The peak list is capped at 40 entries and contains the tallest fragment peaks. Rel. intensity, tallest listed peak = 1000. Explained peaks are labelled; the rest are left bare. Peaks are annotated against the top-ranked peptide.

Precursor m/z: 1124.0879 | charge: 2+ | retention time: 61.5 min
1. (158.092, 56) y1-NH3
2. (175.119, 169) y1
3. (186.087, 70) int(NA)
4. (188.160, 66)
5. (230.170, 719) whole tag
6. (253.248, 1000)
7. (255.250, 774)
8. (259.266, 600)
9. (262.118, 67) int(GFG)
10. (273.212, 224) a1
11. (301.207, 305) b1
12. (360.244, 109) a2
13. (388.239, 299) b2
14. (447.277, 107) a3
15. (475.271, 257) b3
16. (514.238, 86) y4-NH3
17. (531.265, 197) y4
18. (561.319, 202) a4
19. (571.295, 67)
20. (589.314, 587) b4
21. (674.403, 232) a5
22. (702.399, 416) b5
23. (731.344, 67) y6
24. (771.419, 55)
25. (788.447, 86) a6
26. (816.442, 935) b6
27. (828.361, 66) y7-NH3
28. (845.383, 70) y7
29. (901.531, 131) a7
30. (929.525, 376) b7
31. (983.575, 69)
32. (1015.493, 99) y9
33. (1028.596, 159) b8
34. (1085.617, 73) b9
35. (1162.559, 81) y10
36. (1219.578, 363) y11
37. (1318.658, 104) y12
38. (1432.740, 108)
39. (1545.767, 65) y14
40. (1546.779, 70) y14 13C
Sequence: (tmt)-ASSNLNLVGFGINAENNQR
Est. probability: 0.99
Mods: a TMT 6/10/11-plex tag on the N-terminus; Calculated monoisotopic mass: 2246.1606 Da; Error: +0.3 ppm; Intensity explained: 71%; Cleavages seen: 14 of 18; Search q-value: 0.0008; Precursor neutral mass: 2246.161 Da; Cleavage: one end was not made by the enzyme

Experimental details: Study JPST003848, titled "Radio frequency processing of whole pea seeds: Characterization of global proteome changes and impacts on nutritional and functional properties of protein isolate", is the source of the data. The sample originates from Lathyrus oleraceus subsp. oleraceus. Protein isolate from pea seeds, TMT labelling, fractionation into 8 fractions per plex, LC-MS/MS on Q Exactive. Sample details: material: seed protein isolate. Proteins were subjected to digestion with trypsin. Instrument for these spectra: Q Exactive.